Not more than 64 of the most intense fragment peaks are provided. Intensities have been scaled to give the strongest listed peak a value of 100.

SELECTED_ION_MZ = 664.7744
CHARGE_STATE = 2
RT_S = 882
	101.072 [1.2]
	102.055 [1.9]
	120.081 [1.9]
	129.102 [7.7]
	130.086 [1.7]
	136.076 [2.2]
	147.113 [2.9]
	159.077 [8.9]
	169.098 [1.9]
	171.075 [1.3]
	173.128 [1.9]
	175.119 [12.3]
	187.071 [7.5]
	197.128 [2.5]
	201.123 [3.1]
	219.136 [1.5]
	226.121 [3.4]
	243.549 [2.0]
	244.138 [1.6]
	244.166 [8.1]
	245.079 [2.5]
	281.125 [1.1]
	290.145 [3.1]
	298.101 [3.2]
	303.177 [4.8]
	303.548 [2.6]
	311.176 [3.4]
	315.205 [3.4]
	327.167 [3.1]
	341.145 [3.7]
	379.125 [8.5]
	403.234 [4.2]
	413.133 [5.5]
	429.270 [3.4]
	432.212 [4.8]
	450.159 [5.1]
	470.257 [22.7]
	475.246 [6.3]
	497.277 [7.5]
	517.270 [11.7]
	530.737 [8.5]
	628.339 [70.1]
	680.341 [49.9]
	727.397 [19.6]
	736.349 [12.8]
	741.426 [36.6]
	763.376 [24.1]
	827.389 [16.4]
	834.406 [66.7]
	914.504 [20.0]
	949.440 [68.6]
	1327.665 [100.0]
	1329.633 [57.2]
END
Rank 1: DAEDAM[Oxidation]YNLDR
Confidence: 0.90
PTMs: oxidation on M6; Chemical formula: C53H81N15O23S; Error: -0.6 ppm; Cleavages seen: 6 of 10; Protein match: Uncharacterized protein (CHLRE_13g586916v5, A8HUN2); Protein's organism: Chlamydomonas reinhardtii; Stretches of unproven order: D1-A2, E3-M6
Fragment matches: y1 175.119 | y2 290.145 | y3 403.234 | y4 517.270 | y5 680.341 | b2 187.071 | y6-CH4SO 763.376 | y7-CH4SO 834.406 | y8-CH4SO 949.440 | b3-H2O 298.101 | b4-H2O 413.133 | a2 159.077 | Imm-E 102.055 | Imm-Y 136.076

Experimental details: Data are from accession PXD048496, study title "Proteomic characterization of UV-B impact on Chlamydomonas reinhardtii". Source organism: Chlamydomonas reinhardtii. Sample conditions: material: cells, membrane-enriched pellet; treatment: control (UV-B blocked); time: 16 h; medium: High Salt Medium. The protease here was trypsin. Measured on Q Exactive HF.